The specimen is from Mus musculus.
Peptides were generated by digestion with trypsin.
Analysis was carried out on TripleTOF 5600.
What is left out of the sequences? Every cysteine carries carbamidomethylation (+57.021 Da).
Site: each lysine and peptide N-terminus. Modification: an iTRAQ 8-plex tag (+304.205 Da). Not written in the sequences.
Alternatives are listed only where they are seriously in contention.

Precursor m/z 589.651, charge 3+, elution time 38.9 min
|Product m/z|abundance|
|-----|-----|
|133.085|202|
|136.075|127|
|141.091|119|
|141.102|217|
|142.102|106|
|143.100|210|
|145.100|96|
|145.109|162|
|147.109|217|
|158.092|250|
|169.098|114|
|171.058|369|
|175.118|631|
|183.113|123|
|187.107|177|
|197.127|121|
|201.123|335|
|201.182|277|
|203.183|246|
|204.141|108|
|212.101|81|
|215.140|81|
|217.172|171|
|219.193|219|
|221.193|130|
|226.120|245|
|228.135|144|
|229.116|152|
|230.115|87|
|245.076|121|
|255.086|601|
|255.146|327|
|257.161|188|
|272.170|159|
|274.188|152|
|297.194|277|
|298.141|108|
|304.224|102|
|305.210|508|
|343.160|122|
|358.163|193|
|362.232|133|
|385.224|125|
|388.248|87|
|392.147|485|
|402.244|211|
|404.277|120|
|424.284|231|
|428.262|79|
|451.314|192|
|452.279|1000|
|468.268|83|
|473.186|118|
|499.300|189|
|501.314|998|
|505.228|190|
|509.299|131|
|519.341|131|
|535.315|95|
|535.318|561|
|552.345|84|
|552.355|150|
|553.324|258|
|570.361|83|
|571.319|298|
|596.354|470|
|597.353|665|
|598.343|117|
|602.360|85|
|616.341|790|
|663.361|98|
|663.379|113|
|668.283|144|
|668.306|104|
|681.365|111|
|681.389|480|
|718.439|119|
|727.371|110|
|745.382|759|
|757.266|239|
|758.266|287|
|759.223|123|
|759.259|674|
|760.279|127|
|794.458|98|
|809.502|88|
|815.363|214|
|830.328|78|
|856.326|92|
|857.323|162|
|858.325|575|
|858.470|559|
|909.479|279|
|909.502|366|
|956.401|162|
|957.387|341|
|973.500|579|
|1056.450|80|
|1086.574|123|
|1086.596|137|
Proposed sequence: FTQLDLEDVQVR
Estimated confidence: 90%
Other possibilities: none
Explained intensity: 40%
Bonds covered: 11 of 11
Species: Mus musculus
Precursor neutral mass: 1765.931 Da
Order taken from the database: none
Assignments:
* 158.09 = y1-NH3
* 175.12 = y1
* 257.16 = y2-NH3
* 274.19 = y2
* 305.21 = intact tag
* 343.16 = int. DVQ
* 358.16 = int. DLE
* 385.22 = y3-NH3
* 402.24 = y3
* 424.28 = a1
* 452.28 = b1
* 473.19 = int. DLED
* 501.31 = y4
* 535.32 = b2-H2O
* 553.32 = b2
* 616.34 = y5
* 663.38 = b3-H2O
* 681.39 = b3
* 727.37 = y6-H2O
* 745.38 = y6
* 794.46 = b4
* 858.47 = y7
* 909.50 = b5
* 973.50 = y8
* 1086.57 = y9